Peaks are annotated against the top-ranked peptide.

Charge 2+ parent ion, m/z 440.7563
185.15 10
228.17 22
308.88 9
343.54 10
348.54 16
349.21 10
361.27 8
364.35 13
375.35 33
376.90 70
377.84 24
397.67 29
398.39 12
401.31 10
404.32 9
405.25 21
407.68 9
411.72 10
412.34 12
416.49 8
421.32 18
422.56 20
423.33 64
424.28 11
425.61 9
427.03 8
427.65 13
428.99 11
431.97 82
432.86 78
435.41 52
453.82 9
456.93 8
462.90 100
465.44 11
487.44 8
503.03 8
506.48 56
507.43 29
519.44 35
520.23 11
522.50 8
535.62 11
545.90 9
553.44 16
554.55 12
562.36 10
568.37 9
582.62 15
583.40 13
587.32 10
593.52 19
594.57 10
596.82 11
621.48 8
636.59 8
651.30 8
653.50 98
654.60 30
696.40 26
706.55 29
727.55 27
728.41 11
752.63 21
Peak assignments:
435.41: y3
506.48: y4
653.50: y5
752.63: y6
376.90: y6^2
375.35: b4
593.52: b6
706.55: b7
636.59: y5-NH3
431.97: prec-H2O^2
594.57: b6 isotope
654.60: y5 isotope
Shortlist:
  GAVFAFIR, probability 0.99
Mods: none | Chemical formula: C43H65N11O9 | Calculated monoisotopic mass: 879.4967 Da | Matched intensity: 36% | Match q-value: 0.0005 | Precursor neutral mass: 879.498 Da | Residues whose order the peaks leave open: G1-A2

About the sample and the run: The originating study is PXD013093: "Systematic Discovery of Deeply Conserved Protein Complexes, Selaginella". Taxonomy: Selaginella moellendorffii. Conditions of this sample: run type: fraction series; material: green tissue; extract: native protein extract, size exclusion chromatography; fraction: SEC fraction 06. Digestion of the proteins employed trypsin. Instrument | Orbitrap Fusion Lumos. The fragment scans are low resolution (about ±0.5 m/z).